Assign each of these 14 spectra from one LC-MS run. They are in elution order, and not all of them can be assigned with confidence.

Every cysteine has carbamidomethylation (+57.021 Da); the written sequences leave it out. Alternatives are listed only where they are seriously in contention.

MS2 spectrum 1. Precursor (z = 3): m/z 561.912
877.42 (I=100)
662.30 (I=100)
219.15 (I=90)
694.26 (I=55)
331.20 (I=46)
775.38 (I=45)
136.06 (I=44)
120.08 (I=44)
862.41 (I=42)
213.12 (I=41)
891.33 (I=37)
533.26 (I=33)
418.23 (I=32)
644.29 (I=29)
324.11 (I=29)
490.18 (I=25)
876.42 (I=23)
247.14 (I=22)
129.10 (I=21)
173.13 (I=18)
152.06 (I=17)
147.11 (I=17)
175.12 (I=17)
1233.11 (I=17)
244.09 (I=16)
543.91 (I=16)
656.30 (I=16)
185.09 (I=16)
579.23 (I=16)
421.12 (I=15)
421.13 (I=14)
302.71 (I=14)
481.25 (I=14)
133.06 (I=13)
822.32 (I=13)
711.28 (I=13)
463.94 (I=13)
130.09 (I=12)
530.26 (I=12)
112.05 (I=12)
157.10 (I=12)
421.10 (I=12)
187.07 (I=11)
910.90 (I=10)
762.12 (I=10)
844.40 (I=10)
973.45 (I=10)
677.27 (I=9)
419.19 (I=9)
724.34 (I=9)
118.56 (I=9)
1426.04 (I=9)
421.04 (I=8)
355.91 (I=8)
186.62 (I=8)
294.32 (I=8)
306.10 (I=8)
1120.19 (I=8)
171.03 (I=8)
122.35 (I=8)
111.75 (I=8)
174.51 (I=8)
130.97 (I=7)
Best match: RS[Phospho]PSADQSLEDSPSK, 98%
Modifications: phosphorylation on S2
Matched peaks: 662.30: y6, 694.26: b6, 331.20: y3, 775.38: y7, 862.41: y8, 891.33: b8-H2O, 533.26: y5, 418.23: y4, 644.29: y6-H2O, 324.11: b2, 490.18: b4-H2O, 129.10: y1-H2O, 147.11: y1, 244.09: int DQ, 185.09: int PS, 579.23: b5, 481.25: b5-H3PO4, 822.32: b7, 130.09: y1-NH3, 157.10: y3-H2O^2+, 187.07: int AD, 844.40: y8-H2O, 973.45: y9-NH3, 677.27: b12^2+, 724.34: b7-H3PO4, 306.10: b2-H2O

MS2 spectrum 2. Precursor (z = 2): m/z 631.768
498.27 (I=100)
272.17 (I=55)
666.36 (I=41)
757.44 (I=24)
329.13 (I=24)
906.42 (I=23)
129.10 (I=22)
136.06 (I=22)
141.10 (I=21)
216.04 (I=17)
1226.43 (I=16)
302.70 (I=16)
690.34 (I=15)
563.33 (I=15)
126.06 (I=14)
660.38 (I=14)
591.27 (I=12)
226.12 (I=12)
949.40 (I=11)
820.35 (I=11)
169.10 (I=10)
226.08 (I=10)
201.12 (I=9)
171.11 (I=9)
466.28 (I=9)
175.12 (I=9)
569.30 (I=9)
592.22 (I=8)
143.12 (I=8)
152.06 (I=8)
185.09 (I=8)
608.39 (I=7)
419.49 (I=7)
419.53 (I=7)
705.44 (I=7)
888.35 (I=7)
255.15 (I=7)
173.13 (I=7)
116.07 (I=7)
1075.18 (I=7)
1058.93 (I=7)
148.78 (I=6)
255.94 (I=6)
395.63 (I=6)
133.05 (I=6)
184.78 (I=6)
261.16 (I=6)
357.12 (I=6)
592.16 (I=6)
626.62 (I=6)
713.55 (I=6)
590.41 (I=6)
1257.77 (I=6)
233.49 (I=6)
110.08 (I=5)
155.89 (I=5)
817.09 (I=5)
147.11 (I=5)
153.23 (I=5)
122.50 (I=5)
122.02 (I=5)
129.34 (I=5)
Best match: Y[Phospho]LSEVASGDNK, 90%
Modifications: phosphorylation on Y1
Matched peaks: 329.13: a2, 906.42: y9, 129.10: y1-H2O, 216.04: a1, 690.34: y7, 591.27: y6, 261.16: y2, 357.12: b2, 147.11: y1

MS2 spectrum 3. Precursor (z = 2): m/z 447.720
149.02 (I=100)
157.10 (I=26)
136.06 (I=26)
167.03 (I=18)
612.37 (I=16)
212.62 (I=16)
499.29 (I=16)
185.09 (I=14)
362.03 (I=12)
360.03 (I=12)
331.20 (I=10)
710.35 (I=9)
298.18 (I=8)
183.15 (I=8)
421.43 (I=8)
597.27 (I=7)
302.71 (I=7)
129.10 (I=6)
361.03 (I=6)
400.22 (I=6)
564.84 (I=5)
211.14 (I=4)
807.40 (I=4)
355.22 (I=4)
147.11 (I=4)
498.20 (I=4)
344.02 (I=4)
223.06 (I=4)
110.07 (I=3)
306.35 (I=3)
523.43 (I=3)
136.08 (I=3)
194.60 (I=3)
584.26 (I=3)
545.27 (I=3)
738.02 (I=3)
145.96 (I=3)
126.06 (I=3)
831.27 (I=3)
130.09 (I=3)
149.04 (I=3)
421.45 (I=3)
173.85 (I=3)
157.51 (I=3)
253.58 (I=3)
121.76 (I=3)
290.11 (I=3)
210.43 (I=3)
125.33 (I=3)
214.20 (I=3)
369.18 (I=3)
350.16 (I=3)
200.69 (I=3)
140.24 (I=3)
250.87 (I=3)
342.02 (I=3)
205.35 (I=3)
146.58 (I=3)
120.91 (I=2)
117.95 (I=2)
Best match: SPLVS[Phospho]PSK, 98%
Modifications: phosphorylation on S5
Matched peaks: 157.10: a2, 612.37: y6-H3PO4, 499.29: y5-H3PO4, 185.09: b2, 331.20: y3, 710.35: y6, 298.18: b3, 597.27: y5, 129.10: y1-H2O, 400.22: y4-H3PO4, 807.40: y7, 355.22: y7-H3PO4^2+, 147.11: y1, 498.20: y4, 130.09: y1-NH3

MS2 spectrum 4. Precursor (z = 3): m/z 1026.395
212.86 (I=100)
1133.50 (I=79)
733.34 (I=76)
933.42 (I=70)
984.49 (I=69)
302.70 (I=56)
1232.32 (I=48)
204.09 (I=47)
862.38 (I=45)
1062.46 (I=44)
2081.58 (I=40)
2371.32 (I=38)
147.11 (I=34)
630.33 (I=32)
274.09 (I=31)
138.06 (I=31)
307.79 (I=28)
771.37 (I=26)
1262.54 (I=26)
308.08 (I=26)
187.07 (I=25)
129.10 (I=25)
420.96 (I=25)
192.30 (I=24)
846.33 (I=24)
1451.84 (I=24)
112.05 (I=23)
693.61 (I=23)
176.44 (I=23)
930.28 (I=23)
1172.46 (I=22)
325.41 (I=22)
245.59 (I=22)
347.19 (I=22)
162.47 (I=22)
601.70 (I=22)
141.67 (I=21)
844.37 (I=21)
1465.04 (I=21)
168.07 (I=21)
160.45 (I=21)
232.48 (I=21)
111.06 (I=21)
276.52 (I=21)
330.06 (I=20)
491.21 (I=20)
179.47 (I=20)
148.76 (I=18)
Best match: EGSS[Phospho]EKEEGEQEEGETEAEAEGEEAEAK, 45%; else EGS[Phospho]SEKEEGEQEEGETEAEAEGEEAEAK, 45%
These differ only in where the modification sits.
Matched peaks under the best match: 1133.50: y11, 733.34: y7, 933.42: y9, 862.38: y8, 1062.46: y10, 147.11: y1, 1262.54: y12, 187.07: b2, 129.10: y1-H2O, 1172.46: b11-H3PO4, 347.19: y3, 844.37: y8-H2O

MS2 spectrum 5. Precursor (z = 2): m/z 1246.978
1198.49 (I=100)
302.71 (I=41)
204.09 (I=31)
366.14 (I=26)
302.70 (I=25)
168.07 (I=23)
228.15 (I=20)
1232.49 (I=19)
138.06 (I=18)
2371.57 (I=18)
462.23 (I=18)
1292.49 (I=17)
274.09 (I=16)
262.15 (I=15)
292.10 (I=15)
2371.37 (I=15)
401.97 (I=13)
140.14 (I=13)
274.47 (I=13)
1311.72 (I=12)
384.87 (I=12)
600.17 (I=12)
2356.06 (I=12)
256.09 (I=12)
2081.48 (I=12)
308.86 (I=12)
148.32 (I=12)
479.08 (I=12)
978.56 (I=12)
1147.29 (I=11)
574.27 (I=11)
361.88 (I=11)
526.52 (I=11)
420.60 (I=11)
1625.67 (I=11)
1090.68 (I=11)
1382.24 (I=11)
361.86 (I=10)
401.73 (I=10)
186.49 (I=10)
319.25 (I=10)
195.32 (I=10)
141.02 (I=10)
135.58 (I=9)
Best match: RASVCAEAY[Phospho]NPDEEEDDAESR, 50%; else RAS[Phospho]VCAEAYNPDEEEDDAESR, 10%; else another sequence or form, 40%
These differ only in where the modification sits.
Matched peaks under the best match: 228.15: b2, 462.23: y4, 262.15: y2, 574.27: b5

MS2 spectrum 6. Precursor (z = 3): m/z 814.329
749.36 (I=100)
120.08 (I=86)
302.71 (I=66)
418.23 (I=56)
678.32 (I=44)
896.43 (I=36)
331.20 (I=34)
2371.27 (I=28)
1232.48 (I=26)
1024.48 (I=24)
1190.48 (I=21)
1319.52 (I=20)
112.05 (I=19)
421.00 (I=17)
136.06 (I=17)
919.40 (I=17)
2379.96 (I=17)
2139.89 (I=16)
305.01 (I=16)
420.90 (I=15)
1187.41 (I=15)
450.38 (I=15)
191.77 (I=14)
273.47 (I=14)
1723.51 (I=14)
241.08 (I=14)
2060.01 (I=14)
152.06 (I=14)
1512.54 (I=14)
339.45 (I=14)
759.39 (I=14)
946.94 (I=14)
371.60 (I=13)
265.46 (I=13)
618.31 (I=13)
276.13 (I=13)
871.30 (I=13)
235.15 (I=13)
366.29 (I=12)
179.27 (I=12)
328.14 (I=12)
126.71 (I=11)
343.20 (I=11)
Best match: RTEGYAAFQEDS[Phospho]SGDEAESPSK, 50%; else RTEGYAAFQEDSS[Phospho]GDEAESPSK, 40%
These differ only in where the modification sits.
Matched peaks under the best match: 749.36: b7, 120.08: immonium F, 418.23: y4, 678.32: b6, 896.43: b8, 331.20: y3, 1024.48: b9, 1190.48: y12-H3PO4, 1319.52: y13-H3PO4, 919.40: y9, 618.31: y6, 276.13: int FQ

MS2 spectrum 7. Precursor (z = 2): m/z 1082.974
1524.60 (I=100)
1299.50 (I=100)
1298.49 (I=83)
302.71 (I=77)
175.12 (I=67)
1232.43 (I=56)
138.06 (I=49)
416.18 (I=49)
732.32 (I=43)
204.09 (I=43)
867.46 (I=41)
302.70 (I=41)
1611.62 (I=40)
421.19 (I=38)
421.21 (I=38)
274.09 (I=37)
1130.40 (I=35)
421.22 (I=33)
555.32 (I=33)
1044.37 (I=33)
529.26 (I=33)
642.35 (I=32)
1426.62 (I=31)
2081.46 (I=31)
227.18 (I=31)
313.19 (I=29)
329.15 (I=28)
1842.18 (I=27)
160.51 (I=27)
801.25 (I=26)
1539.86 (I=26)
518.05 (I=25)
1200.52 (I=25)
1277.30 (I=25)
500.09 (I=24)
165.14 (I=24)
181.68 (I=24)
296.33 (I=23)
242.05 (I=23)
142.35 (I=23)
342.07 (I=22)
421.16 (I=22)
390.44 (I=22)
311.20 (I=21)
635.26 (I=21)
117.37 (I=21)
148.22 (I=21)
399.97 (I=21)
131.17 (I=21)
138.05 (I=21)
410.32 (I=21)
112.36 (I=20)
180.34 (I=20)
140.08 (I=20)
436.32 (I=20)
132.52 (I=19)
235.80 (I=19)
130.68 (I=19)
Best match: LIAGAESPQPASGSS[Phospho]PSEEDR, 70%; else LIAGAESPQPASGS[Phospho]SPSEEDR, 15%; else another sequence or form, 15%
These differ only in where the modification sits.
Matched peaks under the best match: 1299.50: y12 M+1, 1298.49: y12, 175.12: y1, 732.32: y6, 867.46: b9, 1130.40: y10, 555.32: b6, 642.35: b7, 227.18: b2, 313.19: int IAGA, 329.15: int AGAE, 1200.52: y12-H3PO4, 635.26: y5

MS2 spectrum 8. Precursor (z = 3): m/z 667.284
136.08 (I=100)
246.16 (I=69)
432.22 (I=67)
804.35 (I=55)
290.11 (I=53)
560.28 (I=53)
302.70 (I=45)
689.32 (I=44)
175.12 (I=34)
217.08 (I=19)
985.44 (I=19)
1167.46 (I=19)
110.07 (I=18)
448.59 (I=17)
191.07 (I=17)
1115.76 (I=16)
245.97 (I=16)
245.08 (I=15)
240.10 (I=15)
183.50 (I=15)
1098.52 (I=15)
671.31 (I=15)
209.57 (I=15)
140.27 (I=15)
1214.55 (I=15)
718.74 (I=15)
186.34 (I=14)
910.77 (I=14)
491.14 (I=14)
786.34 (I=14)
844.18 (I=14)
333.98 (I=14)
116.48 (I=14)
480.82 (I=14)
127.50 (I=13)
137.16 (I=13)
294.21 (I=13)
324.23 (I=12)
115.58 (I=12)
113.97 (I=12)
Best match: GSYLTHEAS[Phospho]GLDEQGEAR, 45%; else GS[Phospho]YLTHEASGLDEQGEAR, 30%; else GSYLT[Phospho]HEASGLDEQGEAR, 15%
These differ only in where the modification sits.
Matched peaks under the best match: 136.08: immonium Y, 246.16: y2, 432.22: y4, 804.35: y7, 290.11: b3-H2O, 560.28: y5, 689.32: y6, 175.12: y1, 217.08: int DE-CO, 985.44: b10-H3PO4, 110.07: immonium H, 245.08: int DE, 1098.52: b11-H3PO4, 671.31: y6-H2O, 786.34: y7-H2O

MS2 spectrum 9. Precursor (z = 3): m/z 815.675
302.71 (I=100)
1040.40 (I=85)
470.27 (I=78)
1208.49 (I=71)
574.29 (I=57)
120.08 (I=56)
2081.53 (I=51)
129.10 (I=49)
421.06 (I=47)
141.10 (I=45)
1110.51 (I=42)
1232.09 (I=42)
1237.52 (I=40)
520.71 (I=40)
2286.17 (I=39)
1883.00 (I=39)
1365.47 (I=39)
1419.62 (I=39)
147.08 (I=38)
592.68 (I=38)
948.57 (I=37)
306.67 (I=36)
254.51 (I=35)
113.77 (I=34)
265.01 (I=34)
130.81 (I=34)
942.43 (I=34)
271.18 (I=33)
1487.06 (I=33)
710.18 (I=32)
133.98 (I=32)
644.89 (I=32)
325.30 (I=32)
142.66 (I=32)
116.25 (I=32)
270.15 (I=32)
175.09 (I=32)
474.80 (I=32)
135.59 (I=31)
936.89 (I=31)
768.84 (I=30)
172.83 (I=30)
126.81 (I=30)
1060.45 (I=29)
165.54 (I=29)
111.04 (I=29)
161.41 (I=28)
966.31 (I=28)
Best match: ETSSPGTDDVFTPAPSDS[Phospho]PSSQR, 50%; else ETSSPGTDDVFTPAPS[Phospho]DSPSSQR, 5%; else another sequence or form, 45%
These differ only in where the modification sits.
Matched peaks under the best match: 1040.40: y9, 1208.49: y11, 574.29: y5, 120.08: immonium F, 1110.51: y11-H3PO4, 1237.52: b12, 520.71: y9^2+, 942.43: y9-H3PO4, 270.15: int TPA

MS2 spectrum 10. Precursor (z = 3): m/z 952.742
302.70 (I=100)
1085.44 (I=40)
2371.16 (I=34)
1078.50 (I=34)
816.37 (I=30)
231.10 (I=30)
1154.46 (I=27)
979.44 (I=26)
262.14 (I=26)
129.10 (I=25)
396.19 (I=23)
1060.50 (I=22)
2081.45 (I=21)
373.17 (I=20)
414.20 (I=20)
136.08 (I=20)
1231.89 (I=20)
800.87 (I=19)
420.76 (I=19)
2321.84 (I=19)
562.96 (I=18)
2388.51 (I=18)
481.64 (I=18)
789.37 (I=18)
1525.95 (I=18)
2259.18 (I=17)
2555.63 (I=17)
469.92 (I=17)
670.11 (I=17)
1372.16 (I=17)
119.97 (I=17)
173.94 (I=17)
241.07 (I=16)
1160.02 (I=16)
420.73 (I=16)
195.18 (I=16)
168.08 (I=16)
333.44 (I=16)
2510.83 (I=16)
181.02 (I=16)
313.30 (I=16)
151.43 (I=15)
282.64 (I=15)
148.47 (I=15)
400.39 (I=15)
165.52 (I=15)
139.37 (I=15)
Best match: TEATQGLDYVPSAGTIS[Phospho]PTSS[Phospho]LEEDK, 55%; else TEATQGLDYVPSAGTIS[Phospho]PTS[Phospho]SLEEDK, 30%; else another sequence or form, 15%
These differ only in where the modification sits.
Matched peaks under the best match: 1085.44: y9, 1078.50: b10, 816.37: b8, 231.10: b2, 1154.46: y10-H3PO4, 979.44: b9, 262.14: y2, 129.10: y1-H2O, 1060.50: b10-H2O, 373.17: y3-H2O, 414.20: int QGLD, 136.08: immonium Y, 789.37: y7-H3PO4

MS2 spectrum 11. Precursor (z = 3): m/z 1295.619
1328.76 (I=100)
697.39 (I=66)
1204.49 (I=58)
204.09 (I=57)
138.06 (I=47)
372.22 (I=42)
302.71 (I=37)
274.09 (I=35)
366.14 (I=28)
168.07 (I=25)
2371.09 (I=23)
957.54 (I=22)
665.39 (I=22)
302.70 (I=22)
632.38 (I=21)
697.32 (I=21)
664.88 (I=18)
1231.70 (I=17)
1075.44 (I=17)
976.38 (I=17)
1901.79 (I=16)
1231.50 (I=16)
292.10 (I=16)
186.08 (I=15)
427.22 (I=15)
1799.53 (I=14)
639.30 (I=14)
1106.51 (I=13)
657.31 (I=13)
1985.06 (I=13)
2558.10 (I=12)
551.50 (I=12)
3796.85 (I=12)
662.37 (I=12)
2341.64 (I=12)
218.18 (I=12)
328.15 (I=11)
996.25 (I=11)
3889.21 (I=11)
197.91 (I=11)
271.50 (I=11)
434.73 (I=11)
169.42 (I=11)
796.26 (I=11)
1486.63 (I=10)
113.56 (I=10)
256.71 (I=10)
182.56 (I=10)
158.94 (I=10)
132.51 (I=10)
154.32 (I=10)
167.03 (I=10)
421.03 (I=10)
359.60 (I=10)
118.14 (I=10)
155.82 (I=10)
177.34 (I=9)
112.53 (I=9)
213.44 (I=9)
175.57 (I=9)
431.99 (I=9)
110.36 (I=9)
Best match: S[Phospho]HSLDDLQVEPGAEQDVPTEVTEPPPQIVPEVPQK, 45%; else SHS[Phospho]LDDLQVEPGAEQDVPTEVTEPPPQIVPEVPQK, 15%; else another sequence or form, 40%
These differ only in where the modification sits.
Matched peaks under the best match: 1328.76: y12, 697.39: y6, 1204.49: b10, 372.22: y3, 665.39: y12^2+ M+1, 632.38: int PPPQIV, 664.88: y12^2+, 1231.70: y11, 1075.44: b9, 976.38: b8, 427.22: int VPTE, 1106.51: b10-H3PO4, 657.31: int PTEVTE, 1985.06: y18, 328.15: int PTE

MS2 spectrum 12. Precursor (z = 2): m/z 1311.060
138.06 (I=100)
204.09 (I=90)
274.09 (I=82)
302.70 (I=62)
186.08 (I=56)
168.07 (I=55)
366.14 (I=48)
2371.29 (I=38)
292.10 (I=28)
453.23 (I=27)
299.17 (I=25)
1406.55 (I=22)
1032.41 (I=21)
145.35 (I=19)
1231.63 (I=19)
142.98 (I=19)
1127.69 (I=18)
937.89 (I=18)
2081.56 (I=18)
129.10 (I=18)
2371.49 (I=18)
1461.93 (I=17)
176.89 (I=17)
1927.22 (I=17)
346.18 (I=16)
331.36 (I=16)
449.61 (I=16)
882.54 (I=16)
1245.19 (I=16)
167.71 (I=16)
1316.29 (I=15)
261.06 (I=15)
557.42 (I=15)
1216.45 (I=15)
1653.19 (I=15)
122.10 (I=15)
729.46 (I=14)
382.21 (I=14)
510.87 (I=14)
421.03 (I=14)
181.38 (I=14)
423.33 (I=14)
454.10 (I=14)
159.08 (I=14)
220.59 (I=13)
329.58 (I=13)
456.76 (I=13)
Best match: DKEETEGNESSEATS[Phospho]PVNAIYSLA, 55%; else another sequence or form, 45%
Matched peaks: 453.23: y4, 1406.55: b13, 1032.41: b9

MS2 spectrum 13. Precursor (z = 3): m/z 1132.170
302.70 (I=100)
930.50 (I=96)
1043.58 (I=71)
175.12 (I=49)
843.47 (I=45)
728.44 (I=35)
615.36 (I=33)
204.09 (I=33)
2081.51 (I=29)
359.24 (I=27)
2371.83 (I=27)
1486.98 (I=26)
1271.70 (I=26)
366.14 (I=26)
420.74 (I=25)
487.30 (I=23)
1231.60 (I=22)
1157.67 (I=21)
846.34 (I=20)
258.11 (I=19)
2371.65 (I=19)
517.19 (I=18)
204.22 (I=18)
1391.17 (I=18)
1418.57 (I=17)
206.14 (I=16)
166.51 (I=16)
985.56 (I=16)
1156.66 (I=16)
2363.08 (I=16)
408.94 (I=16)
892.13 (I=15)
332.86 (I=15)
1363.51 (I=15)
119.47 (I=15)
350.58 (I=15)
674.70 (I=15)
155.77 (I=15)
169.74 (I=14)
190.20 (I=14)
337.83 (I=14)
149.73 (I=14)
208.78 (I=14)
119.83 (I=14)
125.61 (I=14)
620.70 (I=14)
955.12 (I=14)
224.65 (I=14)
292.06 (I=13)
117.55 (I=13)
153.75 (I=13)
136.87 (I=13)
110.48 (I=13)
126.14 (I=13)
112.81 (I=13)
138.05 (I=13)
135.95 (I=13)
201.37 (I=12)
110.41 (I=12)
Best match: TS[Phospho]SGSDTDIYSFHSATEQEDLLSDIQQAIR, 15%; else TSSGS[Phospho]DTDIYSFHSATEQEDLLSDIQQAIR, 15%; else TSSGSDTDIYSFHS[Phospho]ATEQEDLLSDIQQAIR, 15%; else TSSGSDTDIYS[Phospho]FHSATEQEDLLSDIQQAIR, 15%; else another sequence or form, 40%
These differ only in where the modification sits.
Matched peaks under the best match: 930.50: y8, 1043.58: y9, 175.12: y1, 843.47: y7, 728.44: y6, 615.36: y5, 359.24: y3, 1271.70: y11, 487.30: y4, 1157.67: y10 M+1, 846.34: b9-H3PO4, 258.11: b3-H3PO4, 517.19: b6-H3PO4, 1156.66: y10

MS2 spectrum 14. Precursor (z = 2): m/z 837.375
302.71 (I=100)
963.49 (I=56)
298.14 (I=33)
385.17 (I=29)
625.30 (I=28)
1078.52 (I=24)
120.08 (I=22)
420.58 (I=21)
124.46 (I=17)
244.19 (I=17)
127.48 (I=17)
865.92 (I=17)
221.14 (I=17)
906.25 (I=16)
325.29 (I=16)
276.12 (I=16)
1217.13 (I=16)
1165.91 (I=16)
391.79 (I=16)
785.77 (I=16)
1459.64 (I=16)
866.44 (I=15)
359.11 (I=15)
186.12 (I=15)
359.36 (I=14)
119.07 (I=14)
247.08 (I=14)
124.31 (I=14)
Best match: S[Phospho]LDSLDPAGLLTS[Phospho]PK, 75%; else S[Phospho]LDSLDPAGLLT[Phospho]SPK, 10%; else another sequence or form, 15%
These differ only in where the modification sits.
Matched peaks under the best match: 963.49: y9, 298.14: b3-H3PO4, 385.17: b4-H3PO4, 625.30: y5, 1078.52: y10, 866.44: y8

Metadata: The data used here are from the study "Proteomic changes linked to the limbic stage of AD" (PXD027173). Origin (species): Homo sapiens. Sample conditions: material: brain tissue, CA1 field of hippocampus; clinical group: Alzheimer's disease (Braak stage III-IV); extract: Fe(III)-IMAC phosphopeptide enrichment. Cleavage enzyme: trypsin. How were the spectra acquired? On Q Exactive HF, using HCD.